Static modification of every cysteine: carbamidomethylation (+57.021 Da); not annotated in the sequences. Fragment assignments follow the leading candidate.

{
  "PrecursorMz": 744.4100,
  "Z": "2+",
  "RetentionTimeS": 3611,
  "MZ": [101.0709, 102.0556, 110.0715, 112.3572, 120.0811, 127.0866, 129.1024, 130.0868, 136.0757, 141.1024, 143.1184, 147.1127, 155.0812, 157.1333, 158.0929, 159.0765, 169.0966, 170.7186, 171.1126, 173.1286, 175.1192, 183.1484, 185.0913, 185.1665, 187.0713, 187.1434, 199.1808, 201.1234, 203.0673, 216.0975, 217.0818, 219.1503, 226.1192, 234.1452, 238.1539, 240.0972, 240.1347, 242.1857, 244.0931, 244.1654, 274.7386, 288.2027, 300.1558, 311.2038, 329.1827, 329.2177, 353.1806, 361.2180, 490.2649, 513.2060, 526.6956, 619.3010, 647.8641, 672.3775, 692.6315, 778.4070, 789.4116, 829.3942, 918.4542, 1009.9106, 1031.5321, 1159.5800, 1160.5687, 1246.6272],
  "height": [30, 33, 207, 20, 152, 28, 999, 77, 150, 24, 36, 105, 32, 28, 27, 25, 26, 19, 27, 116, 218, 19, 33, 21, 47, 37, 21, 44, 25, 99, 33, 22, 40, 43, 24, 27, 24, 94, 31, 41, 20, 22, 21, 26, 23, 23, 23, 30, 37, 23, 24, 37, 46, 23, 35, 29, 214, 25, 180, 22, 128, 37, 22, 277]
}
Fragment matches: 175.1192 = y1+, 361.2180 = y3+, 490.2649 = y4+, 619.3010 = y5+, 789.4116 = y7+, 918.4542 = y8+, 1031.5321 = y9+, 1159.5800 = y10+, 1246.6272 = y11+, 242.1857 = b2+, 329.2177 = b3+, 158.0929 = y1-NH3+, 311.2038 = b3-H2O+, 300.1558 = int(LEG), 329.1827 = int(SQL), 101.0709 = imm Q, 102.0556 = imm E
Rank 1: IKSQLEGLEESVR
Confidence: 0.99
Mods: none; Elemental formula: C63H110N18O23; Matched intensity: 32%; Measured neutral mass: 1486.805 Da; Residues the ladder does not order: I1-K2, G7-L8, S11-V12

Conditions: The sample under study is from Homo sapiens. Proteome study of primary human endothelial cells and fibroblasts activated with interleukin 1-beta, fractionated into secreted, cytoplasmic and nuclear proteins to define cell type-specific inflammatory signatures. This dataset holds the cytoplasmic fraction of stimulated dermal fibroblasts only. Experimental condition: material: primary fibroblasts; treatment: interleukin 1-beta; extract: cytoplasmic fraction; method: Q Exactive, data-dependent, label-free. The proteins were cleaved with trypsin. Fragmentation method: HCD.